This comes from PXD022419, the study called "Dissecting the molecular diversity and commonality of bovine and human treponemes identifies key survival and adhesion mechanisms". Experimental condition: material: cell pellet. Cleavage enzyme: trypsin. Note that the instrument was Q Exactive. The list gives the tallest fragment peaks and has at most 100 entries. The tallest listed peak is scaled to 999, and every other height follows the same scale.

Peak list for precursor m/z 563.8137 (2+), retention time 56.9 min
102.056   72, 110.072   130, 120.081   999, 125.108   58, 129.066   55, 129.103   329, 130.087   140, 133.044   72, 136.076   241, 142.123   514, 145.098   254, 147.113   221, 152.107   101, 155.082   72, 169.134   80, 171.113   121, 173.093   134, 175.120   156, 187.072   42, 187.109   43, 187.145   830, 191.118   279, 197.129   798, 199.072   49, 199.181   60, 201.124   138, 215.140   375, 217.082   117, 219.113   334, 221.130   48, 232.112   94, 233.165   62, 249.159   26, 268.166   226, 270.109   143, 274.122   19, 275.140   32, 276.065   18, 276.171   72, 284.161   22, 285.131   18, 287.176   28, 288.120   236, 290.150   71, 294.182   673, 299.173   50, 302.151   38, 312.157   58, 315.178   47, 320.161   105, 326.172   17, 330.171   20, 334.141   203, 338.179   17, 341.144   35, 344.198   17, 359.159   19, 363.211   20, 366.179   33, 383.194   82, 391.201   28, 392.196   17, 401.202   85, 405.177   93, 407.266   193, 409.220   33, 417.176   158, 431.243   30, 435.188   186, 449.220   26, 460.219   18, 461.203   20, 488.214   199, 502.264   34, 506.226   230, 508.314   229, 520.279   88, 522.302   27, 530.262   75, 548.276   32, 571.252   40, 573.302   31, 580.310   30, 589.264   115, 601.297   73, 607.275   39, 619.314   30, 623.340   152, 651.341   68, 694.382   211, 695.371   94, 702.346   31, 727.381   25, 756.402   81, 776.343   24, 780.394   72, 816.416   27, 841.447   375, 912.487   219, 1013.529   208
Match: ITAFADTIFK [near certain]
PTMs: none; Formula: C54H83N11O15; Calculated monoisotopic mass: 1125.6070 Da; Precursor error: +5.2 ppm; Intensity explained: 68%; Backbone bonds with an ion: 9 of 9; Neutral mass: 1125.613 Da
Ion assignments:
| m/z | ion |
|---|---|
| 120.081 | F immonium |
| 187.145 | a2 |
| 197.129 | b2-H2O |
| 294.182 | y2 |
| 215.140 | b2 |
| 841.447 | y7 |
| 219.113 | int AF |
| 129.103 | y1-H2O |
| 191.118 | int AF-CO |
| 145.098 | int TA-CO |
| 288.120 | int ADT |
| 508.314 | y4 |
| 268.166 | b3-H2O |
| 147.113 | y1 |
| 912.487 | y8 |
| 694.382 | y6 |
| 1013.529 | y9 |
| 334.141 | int FAD |
| 407.266 | y3 |
| 435.188 | int FADT |
| 623.340 | y5 |
| 270.109 | int ADT-H2O |
| 130.087 | y1-NH3 |
| 173.093 | int TA |
| 217.082 | int DT |
| 320.161 | int TAF |
| 405.177 | int AFAD |
| 401.202 | int ADTI |
| 601.297 | b6-H2O |
| 276.171 | y2-H2O |
| 155.082 | int TA-H2O |
| 290.150 | int AFA |
| 199.072 | int DT-H2O |
| 187.072 | int AD |
| 302.151 | int TAF-H2O |
| 702.346 | b7-H2O |
| 619.314 | b6 |
| 391.201 | int TAFA |